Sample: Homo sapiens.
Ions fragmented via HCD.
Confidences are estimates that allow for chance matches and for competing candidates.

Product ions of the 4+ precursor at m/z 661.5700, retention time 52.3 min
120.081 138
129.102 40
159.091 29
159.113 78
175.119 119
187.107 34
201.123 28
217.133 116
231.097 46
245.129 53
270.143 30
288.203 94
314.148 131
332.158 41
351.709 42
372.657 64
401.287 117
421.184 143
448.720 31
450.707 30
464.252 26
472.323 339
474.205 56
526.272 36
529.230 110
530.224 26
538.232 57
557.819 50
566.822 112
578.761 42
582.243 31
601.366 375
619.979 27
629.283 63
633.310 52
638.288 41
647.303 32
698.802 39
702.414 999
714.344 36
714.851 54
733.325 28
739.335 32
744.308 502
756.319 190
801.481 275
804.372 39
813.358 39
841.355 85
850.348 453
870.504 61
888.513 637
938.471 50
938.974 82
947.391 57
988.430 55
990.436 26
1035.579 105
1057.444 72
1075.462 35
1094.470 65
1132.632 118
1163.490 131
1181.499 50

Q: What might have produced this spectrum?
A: YFEDRRPSANC[+57.0215]DPFSVTEALIR (99%)

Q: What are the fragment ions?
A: y6 702.414; y8 888.513; y5 601.366; y4 472.323; y7 801.481; b12(2+) 756.319; immonium F 120.081; PFS-18 internal 314.148; y1 175.119; y10 1132.632; y3 401.287; PF-28 internal 217.133; y10(2+) 566.822; y9 1035.579; y2 288.203; SV-28 internal 159.113; y8-18 870.504; PF internal 245.129; y10-18(2+) 557.819; TE internal 231.097; y6(2+) 351.709; PFS internal 332.158; b11(2+) 698.802; SV internal 187.107; VT internal 201.123

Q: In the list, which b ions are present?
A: b11 and b12.

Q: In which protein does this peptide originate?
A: Glutamine synthetase (GLUL, P15104), residues 336 to 357.

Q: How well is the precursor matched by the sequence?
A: With a calculated m/z of 661.5710, the error comes to -1.5 ppm.

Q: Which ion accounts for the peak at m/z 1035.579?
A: m/z 1035.579 is y9: the last 9 residues (FSVTEALIR), charge 1+.